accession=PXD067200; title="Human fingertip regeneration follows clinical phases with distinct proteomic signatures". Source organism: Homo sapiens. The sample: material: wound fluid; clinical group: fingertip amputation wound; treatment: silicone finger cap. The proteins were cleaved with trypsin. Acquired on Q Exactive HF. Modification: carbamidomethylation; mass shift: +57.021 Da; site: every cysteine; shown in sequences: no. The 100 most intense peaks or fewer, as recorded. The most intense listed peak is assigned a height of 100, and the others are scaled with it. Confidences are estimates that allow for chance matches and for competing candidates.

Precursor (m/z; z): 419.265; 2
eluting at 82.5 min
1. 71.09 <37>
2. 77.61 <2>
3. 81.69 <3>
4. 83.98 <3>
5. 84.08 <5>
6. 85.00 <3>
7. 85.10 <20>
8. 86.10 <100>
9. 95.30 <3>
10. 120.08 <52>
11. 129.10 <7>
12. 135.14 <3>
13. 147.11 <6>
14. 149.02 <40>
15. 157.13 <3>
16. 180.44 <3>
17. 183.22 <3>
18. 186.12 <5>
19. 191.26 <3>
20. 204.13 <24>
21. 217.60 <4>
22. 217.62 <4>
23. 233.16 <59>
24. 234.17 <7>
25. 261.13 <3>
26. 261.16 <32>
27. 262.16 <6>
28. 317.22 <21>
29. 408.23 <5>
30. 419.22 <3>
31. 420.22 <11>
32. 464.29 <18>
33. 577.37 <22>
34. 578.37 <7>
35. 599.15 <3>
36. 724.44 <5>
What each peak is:
ion	m/z
immonium K-NH3	84.08
immonium L/I	86.10
immonium F	120.08
y1-H2O	129.10
y1	147.11
y2-H2O	186.12
y2	204.13
a2	233.16
a2 13C	234.17
b2	261.16
b2 13C	262.16
y3	317.22
FIF internal	408.23
y4	464.29
y5	577.37
y5 13C	578.37
y6	724.44
Plausible peptides: {"LFIFLGK": "99%"}
Calculated mass: 836.5160 Da; Matched intensity: 71%; Observed mass: 836.515 Da